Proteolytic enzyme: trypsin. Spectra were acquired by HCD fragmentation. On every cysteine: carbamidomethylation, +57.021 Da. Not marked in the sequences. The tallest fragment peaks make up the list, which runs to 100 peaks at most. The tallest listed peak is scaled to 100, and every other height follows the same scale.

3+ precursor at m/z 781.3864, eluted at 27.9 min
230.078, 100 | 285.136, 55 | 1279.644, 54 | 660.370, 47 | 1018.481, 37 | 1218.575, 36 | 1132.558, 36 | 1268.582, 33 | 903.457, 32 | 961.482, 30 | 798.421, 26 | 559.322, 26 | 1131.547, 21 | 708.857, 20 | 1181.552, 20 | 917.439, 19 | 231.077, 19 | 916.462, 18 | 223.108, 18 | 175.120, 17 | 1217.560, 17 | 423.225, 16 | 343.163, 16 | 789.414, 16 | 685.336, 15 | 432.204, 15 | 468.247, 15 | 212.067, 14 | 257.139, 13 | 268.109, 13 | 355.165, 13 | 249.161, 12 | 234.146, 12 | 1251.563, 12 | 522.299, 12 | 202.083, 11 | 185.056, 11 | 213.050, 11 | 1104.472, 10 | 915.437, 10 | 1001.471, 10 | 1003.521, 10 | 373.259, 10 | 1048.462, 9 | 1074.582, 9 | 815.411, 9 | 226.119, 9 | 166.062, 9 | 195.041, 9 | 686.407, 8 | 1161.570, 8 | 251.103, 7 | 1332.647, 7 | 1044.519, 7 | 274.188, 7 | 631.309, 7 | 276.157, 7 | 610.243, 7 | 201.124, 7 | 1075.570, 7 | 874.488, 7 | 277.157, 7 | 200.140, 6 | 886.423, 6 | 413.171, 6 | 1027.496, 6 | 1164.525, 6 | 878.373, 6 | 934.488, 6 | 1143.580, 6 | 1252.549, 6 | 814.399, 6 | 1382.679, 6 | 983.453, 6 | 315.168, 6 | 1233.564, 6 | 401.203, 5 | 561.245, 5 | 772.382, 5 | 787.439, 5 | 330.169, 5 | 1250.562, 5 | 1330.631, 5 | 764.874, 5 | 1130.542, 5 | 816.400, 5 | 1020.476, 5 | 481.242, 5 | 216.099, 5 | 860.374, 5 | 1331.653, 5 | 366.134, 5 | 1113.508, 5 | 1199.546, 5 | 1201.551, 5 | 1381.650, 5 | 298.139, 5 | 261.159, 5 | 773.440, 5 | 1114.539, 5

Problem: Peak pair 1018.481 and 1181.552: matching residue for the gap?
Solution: The peaks are 163.071 apart, matching tyrosine (Y) with residue mass 163.063.

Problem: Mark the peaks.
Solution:
- y1, 175.120
- y2, 274.188
- y3, 373.259
- y5, 559.322
- y6, 660.370
- y7, 789.414
- y8, 903.457
- y9, 1018.481
- y10, 1181.552
- y11, 1268.582
- b6, 685.336
- b7, 798.421
- b8, 961.482
- b8++, 481.242
- y7-NH3, 772.382
- y8-NH3, 886.423
- y10-NH3, 1164.525
- y11-H2O, 1250.562
- y11-NH3, 1251.563
- PQE internal, 355.165
- SYD internal, 366.134
- PQEI internal, 468.247
- PQEIY internal, 631.309

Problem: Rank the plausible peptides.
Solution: MAKPQEIYISYDNETGEVVR
Conf.: 99%
Other possibilities: n/a